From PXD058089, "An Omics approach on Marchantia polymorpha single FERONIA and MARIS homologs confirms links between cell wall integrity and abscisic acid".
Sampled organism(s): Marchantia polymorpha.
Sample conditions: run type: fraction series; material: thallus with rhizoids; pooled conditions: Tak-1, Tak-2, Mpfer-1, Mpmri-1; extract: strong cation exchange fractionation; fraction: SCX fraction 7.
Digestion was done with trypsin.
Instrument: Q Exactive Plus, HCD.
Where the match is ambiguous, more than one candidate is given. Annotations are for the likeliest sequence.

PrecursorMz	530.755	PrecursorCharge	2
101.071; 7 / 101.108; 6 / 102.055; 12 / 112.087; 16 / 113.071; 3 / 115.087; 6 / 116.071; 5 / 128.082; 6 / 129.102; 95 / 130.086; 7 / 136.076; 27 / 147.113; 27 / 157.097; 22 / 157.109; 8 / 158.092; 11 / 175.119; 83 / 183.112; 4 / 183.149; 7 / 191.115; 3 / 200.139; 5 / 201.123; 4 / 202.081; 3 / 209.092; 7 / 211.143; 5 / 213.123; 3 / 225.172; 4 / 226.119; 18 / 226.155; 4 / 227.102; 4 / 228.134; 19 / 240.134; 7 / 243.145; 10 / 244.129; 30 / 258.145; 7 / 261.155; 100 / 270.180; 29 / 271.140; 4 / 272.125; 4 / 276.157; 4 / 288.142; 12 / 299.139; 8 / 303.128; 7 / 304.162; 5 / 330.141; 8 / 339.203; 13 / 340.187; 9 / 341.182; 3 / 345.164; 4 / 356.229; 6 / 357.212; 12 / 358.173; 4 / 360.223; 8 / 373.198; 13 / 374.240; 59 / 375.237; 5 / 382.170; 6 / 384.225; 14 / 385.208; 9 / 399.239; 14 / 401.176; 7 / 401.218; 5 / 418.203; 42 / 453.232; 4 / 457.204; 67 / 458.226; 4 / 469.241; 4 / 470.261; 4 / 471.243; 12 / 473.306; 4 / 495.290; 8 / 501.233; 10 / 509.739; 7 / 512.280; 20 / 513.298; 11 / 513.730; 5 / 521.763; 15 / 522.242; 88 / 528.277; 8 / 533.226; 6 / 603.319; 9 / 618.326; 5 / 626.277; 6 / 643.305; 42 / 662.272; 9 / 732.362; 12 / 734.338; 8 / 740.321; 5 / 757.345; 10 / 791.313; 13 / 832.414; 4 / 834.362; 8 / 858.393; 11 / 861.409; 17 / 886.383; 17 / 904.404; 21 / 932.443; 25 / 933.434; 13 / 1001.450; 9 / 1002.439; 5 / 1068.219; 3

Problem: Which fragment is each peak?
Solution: 102.055 Imm-E | 112.087 Imm-R-NH3 | 157.109 y1-H2O | 158.092 y1-NH3 | 175.119 y1 | 304.162 y2 | 399.239 b3 | 401.176 y3-NH3 | 418.203 y3 | 522.242 p-NH3++ | 528.277 b4 | 533.226 y4 | 626.277 b5-NH3 | 643.305 b5 | 662.272 y5 | 740.321 b6-NH3 | 757.345 b6 | 791.313 y6 | 858.393 a7 | 886.383 b7 | 904.404 y7

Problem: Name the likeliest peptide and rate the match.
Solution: RIEEDNER
Match probability: 99%
Close rivals: none

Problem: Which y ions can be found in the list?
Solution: y1, y2, y3, y4, y5, y6 and y7.